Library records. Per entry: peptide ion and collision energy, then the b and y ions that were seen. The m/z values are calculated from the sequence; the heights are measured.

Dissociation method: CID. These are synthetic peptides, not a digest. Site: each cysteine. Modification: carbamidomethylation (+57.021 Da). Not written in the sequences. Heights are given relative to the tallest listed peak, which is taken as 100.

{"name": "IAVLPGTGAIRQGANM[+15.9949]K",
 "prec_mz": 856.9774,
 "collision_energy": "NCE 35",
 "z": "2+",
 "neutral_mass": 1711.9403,
 "peak_list": [[284.197, 11, "b3"], [294.148, 1, "y2"], [397.281, 4, "b4"], [408.191, 2, "y3"], [467.250, 1, "y8 2+"], [479.228, 2, "y4"], [494.334, 2, "b5"], [525.327, 2, "b11 2+"], [531.280, 1, "y10 2+"], [536.250, 3, "y5"], [551.355, 1, "b6"], [589.356, 2, "b12 2+"], [610.314, 5, "y12 2+"], [617.867, 4, "b13 2+"], [652.403, 4, "b7"], [653.385, 2, "b14 2+"], [658.841, 77, "y13 2+"], [664.308, 3, "y6"], [709.424, 2, "b8"], [710.407, 4, "b15 2+"], [715.383, 34, "y14 2+"], [764.917, 15, "y15 2+"], [780.461, 2, "b9"], [783.925, 9, "b16 2+"], [800.435, 8, "y16 2+"], [820.409, 16, "y7"], [893.545, 3, "b10"], [933.493, 4, "y8"], [1004.531, 5, "y9"], [1049.647, 6, "b11"], [1061.552, 9, "y10"], [1162.600, 4, "y11"], [1177.705, 5, "b12"], [1219.621, 7, "y12"], [1234.727, 3, "b13"], [1305.764, 4, "b14"], [1316.674, 100, "y13"], [1419.807, 4, "b15"], [1429.758, 4, "y14"], [1528.826, 1, "y15"], [1566.842, 2, "b16"], [1599.864, 1, "y16"]]}

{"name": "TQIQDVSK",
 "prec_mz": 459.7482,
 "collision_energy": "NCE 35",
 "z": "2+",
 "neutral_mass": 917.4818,
 "peak_list": [[147.113, 2, "y1"], [230.114, 100, "b2"], [234.145, 9, "y2"], [288.653, 1, "y5 2+"], [333.213, 10, "y3"], [343.198, 19, "b3"], [345.195, 2, "y6 2+"], [409.224, 17, "y7 2+"], [448.240, 16, "y4"], [471.256, 2, "b4"], [576.299, 78, "y5"], [586.283, 5, "b5"], [685.352, 2, "b6"], [689.383, 89, "y6"], [772.384, 1, "b7"], [817.441, 1, "y7"]]}

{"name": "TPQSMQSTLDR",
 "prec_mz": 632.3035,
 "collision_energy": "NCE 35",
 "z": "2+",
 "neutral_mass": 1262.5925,
 "peak_list": [[199.108, 4, "b2"], [290.146, 10, "y2"], [296.158, 1, "y5 2+"], [327.166, 4, "b3"], [360.188, 5, "y6 2+"], [403.230, 12, "y3"], [414.198, 8, "b4"], [425.708, 3, "y7 2+"], [469.224, 5, "y8 2+"], [504.278, 20, "y4"], [533.253, 19, "y9 2+"], [545.239, 11, "b5"], [581.780, 100, "y10 2+"], [591.310, 71, "y5"], [673.297, 68, "b6"], [719.368, 52, "y6"], [760.329, 3, "b7"], [850.409, 37, "y7"], [861.377, 2, "b8"], [937.441, 74, "y8"], [974.461, 4, "b9"], [1065.499, 29, "y9"], [1089.488, 11, "b10"], [1162.552, 1, "y10"]]}

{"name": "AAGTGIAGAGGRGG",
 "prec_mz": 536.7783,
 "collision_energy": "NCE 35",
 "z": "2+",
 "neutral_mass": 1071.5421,
 "peak_list": [[143.081, 1, "b2"], [200.103, 1, "b3"], [266.135, 1, "y7 2+"], [289.162, 3, "y3"], [301.151, 7, "b4"], [346.183, 11, "y4"], [358.172, 3, "b5"], [358.196, 3, "y9 2+"], [386.707, 1, "y10 2+"], [403.205, 38, "y5"], [437.230, 6, "y11 2+"], [465.741, 26, "y12 2+"], [470.752, 57, "b12 2+"], [471.256, 57, "b6"], [474.242, 15, "y6"], [499.262, 7, "b13 2+"], [501.260, 3, "y13 2+"], [531.263, 43, "y7"], [542.293, 4, "b7"], [599.315, 3, "b8"], [602.300, 100, "y8"], [670.352, 11, "b9"], [715.385, 13, "y9"], [727.373, 4, "b10"], [772.406, 28, "y10"], [784.395, 1, "b11"], [873.454, 3, "y11"], [930.475, 5, "y12"], [940.496, 1, "b12"], [1001.512, 1, "y13"]]}

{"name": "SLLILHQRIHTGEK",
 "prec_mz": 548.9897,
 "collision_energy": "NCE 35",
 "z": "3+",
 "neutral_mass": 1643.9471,
 "peak_list": [[167.092, 1, "y3 2+"], [201.123, 9, "b2"], [217.616, 1, "y4 2+"], [276.155, 1, "y2"], [314.207, 8, "b3"], [333.177, 1, "y3"], [339.221, 1, "b6 2+"], [342.687, 1, "y6 2+"], [403.250, 1, "b7 2+"], [420.738, 2, "y7 2+"], [427.292, 3, "b4"], [434.225, 3, "y4"], [481.301, 3, "b8 2+"], [484.767, 10, "y8 2+"], [537.843, 15, "b9 2+"], [540.376, 10, "b5"], [553.297, 1, "y9 2+"], [571.283, 2, "y5"], [606.372, 2, "b10 2+"], [609.839, 33, "y10 2+"], [666.381, 44, "y11 2+"], [677.434, 3, "b6"], [684.367, 2, "y6"], [685.407, 4, "b12 2+"], [722.923, 100, "y12 2+"], [749.928, 12, "b13 2+"], [779.465, 1, "y13 2+"], [805.493, 1, "b7"], [840.469, 1, "y7"], [961.594, 1, "b8"], [968.527, 1, "y8"], [1074.678, 1, "b9"]]}

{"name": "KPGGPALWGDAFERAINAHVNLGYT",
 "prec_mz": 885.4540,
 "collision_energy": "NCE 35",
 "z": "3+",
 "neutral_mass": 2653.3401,
 "peak_list": [[283.129, 1, "y2"], [283.176, 1, "b3"], [311.190, 1, "b7 2+"], [340.150, 1, "y3"], [340.198, 1, "b4"], [402.206, 1, "y7 2+"], [404.229, 1, "b8 2+"], [437.725, 1, "y8 2+"], [453.234, 2, "y4"], [490.253, 1, "b10 2+"], [508.288, 1, "b6"], [551.288, 1, "y10 2+"], [567.277, 6, "y5"], [599.306, 1, "b12 2+"], [621.372, 4, "b7"], [663.828, 32, "b13 2+"], [664.857, 3, "y12 2+"], [666.346, 4, "y6"], [729.378, 21, "y13 2+"], [741.878, 3, "b14 2+"], [777.397, 4, "b15 2+"], [803.405, 20, "y7"], [807.451, 5, "b8"], [833.939, 27, "b16 2+"], [838.431, 31, "y15 2+"], [864.473, 1, "b9"], [874.442, 22, "y8"], [890.960, 8, "b17 2+"], [895.945, 1, "y16 2+"], [924.455, 3, "y17 2+"], [926.479, 56, "b18 2+"], [979.500, 27, "b10"], [988.485, 9, "y9"], [995.008, 63, "b19 2+"], [1017.495, 5, "y18 2+"], [1044.542, 100, "b20 2+"], [1050.537, 1, "b11"], [1074.037, 5, "y19 2+"], [1101.564, 22, "b21 2+"], [1101.569, 22, "y10"], [1109.556, 3, "y20 2+"], [1158.082, 11, "y21 2+"], [1158.106, 11, "b22 2+"], [1172.606, 1, "y11"], [1186.593, 17, "y22 2+"], [1186.617, 17, "b23 2+"], [1197.605, 1, "b12"], [1215.104, 19, "y23 2+"], [1263.630, 13, "y24 2+"], [1268.148, 2, "b24 2+"], [1326.648, 2, "b13"], [1328.707, 1, "y12"], [1457.750, 1, "y13"], [1482.749, 1, "b14"], [1553.786, 1, "b15"], [1604.818, 1, "y14"], [1666.870, 1, "b16"], [1675.855, 1, "y15"], [1790.882, 1, "y16"], [1847.903, 1, "y17"], [1851.950, 1, "b18"]]}

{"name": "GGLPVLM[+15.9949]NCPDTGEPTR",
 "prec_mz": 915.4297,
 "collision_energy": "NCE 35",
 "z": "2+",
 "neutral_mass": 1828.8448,
 "peak_list": [[276.167, 1, "y2"], [325.187, 1, "b4"], [373.219, 14, "y3"], [424.255, 3, "b5"], [436.709, 1, "y8 2+"], [502.262, 2, "y4"], [537.340, 4, "b6"], [559.283, 6, "y5"], [660.331, 8, "y6"], [684.375, 5, "b7"], [703.806, 3, "y12 2+"], [753.340, 1, "y13 2+"], [775.358, 2, "y7"], [798.418, 3, "b8"], [801.866, 100, "y14 2+"], [858.408, 5, "y15 2+"], [872.411, 27, "y8"], [958.448, 10, "b9"], [1032.442, 10, "y9"], [1055.501, 1, "b10"], [1146.484, 14, "y10"], [1170.528, 5, "b11"], [1271.576, 2, "b12"], [1293.520, 13, "y11"], [1328.597, 1, "b13"], [1406.604, 11, "y12"], [1457.640, 13, "b14"], [1505.672, 1, "y13"], [1554.693, 1, "b15"], [1602.725, 1, "y14"], [1655.740, 2, "b16"]]}

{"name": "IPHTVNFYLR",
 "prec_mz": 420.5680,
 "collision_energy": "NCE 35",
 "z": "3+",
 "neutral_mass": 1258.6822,
 "peak_list": [[144.605, 1, "y2 2+"], [174.605, 1, "b3 2+"], [175.119, 4, "y1"], [211.144, 1, "b2"], [225.129, 1, "b4 2+"], [226.137, 5, "y3 2+"], [274.663, 8, "b5 2+"], [288.203, 47, "y2"], [299.671, 19, "y4 2+"], [331.685, 16, "b6 2+"], [348.203, 5, "b3"], [356.692, 20, "y5 2+"], [405.219, 15, "b7 2+"], [406.227, 7, "y6 2+"], [449.251, 4, "b4"], [451.266, 63, "y3"], [456.751, 2, "y7 2+"], [486.751, 7, "b8 2+"], [525.280, 3, "y8 2+"], [543.293, 1, "b9 2+"], [548.319, 13, "b5"], [573.806, 100, "y9 2+"], [598.335, 36, "y4"], [662.362, 11, "b6"], [712.378, 21, "y5"], [809.430, 6, "b7"], [811.446, 1, "y6"], [912.494, 1, "y7"], [972.494, 1, "b8"]]}

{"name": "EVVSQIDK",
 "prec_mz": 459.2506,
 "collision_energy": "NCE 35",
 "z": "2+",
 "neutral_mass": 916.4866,
 "peak_list": [[147.113, 6, "y1"], [229.118, 5, "b2"], [252.145, 1, "y4 2+"], [262.140, 16, "y2"], [295.661, 1, "y5 2+"], [328.187, 2, "b3"], [345.195, 33, "y6 2+"], [375.224, 16, "y3"], [394.729, 1, "y7 2+"], [415.219, 1, "b4"], [503.282, 15, "y4"], [543.277, 1, "b5"], [590.314, 100, "y5"], [656.361, 1, "b6"], [689.383, 22, "y6"], [771.388, 1, "b7"], [788.451, 1, "y7"]]}

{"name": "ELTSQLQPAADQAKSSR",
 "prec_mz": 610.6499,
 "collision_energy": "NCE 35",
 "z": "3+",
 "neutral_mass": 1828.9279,
 "peak_list": [[175.095, 1, "y3 2+"], [175.119, 1, "y1"], [239.143, 1, "y4 2+"], [243.134, 1, "b2"], [262.151, 1, "y2"], [274.661, 1, "y5 2+"], [338.690, 1, "y6 2+"], [344.182, 1, "b3"], [349.183, 1, "y3"], [396.204, 4, "y7 2+"], [431.214, 1, "b4"], [431.723, 2, "y8 2+"], [467.241, 3, "y9 2+"], [477.278, 1, "y4"], [515.767, 100, "y10 2+"], [548.315, 1, "y5"], [559.272, 3, "b5"], [579.797, 28, "y11 2+"], [636.339, 69, "y12 2+"], [672.356, 2, "b6"], [676.374, 1, "y6"], [700.368, 17, "y13 2+"], [741.383, 1, "b14 2+"], [743.884, 20, "y14 2+"], [794.408, 35, "y15 2+"], [800.415, 2, "b7"], [828.415, 1, "b16 2+"], [850.950, 1, "y16 2+"], [862.438, 1, "y8"], [897.468, 1, "b8"], [933.475, 1, "y9"], [968.505, 1, "b9"], [1030.528, 1, "y10"], [1039.542, 1, "b10"], [1154.569, 1, "b11"], [1158.586, 1, "y11"], [1353.664, 1, "b13"]]}